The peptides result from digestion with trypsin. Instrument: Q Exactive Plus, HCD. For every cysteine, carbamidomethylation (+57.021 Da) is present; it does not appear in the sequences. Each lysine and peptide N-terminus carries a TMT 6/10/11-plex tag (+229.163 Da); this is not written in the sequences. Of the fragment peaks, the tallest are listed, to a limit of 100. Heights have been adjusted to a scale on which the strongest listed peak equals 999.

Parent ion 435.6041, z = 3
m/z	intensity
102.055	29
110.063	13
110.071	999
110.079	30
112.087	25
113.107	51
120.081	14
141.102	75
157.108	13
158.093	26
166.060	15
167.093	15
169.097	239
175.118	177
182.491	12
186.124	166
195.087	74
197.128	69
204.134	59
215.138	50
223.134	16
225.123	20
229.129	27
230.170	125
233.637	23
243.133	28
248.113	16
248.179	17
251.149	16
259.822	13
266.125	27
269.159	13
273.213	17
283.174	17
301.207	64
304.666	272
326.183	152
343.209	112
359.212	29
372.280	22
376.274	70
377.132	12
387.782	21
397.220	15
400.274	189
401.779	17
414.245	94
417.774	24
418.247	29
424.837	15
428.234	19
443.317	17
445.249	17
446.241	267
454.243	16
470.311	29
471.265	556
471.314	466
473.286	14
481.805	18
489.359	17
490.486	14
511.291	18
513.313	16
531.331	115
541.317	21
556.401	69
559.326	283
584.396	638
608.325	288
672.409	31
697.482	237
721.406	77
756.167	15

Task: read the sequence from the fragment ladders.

The neutral mass is 1303.790 Da for the 3+ precursor at m/z 435.6041.

y ladder, read from the C-terminal end, beginning with water plus a proton (19.018):
y1 175.118: +156.100 = R
y3 343.209: +168.091 = a gap that fits A + P (order open)
y4 414.245: +71.036 = A
y5 471.265: +57.020 = G
y6 608.325: +137.060 = H
y7 721.406: +113.081 = L/I
From the end of the y ladder to the whole peptide (MH+): 583.39 = a gap (residues unknown)

b ions in order from the N-terminus, measured from a proton (1.007):
b1 301.207: +300.200 = A with the terminal +229.16
b2 400.274: +99.067 = V
b3 471.314: +71.040 = A
b4 584.396: +113.082 = L/I
b5 697.482: +113.086 = L/I

That gives AVALLHGA[gap 168.091]R; these steps do not settle the rest. Each L may be isoleucine.

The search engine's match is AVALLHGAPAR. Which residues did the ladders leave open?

- PA: calculated 168.090, observed 168.091
The peptide's calculated mass is 1303.793 Da.

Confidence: very strong, 99%
Ions assigned: 175.118 (y1) | 343.209 (y3) | 414.245 (y4) | 471.265 (y5) | 608.325 (y6) | 304.666 (y6++) | 721.406 (y7) | 301.207 (b1) | 400.274 (b2) | 471.314 (b3) | 584.396 (b4) | 697.482 (b5) | 417.774 (b6++) | 481.805 (b8++) | 157.108 (y1-H2O) | 158.093 (y1-NH3) | 229.129 (y2-NH3) | 326.183 (y3-NH3) | 397.220 (y4-NH3) | 454.243 (y5-NH3) | 273.213 (a1) | 372.280 (a2) | 443.317 (a3) | 556.401 (a4) | 141.102 (internal AP-CO) | 167.093 (internal HG-CO) | 169.097 (internal AP) | 195.087 (internal HG) | 251.149 (internal LH) | 266.125 (internal HGA) | 110.071 (Imm-H) | 112.087 (Imm-R-NH3) | 230.170 (tag ion)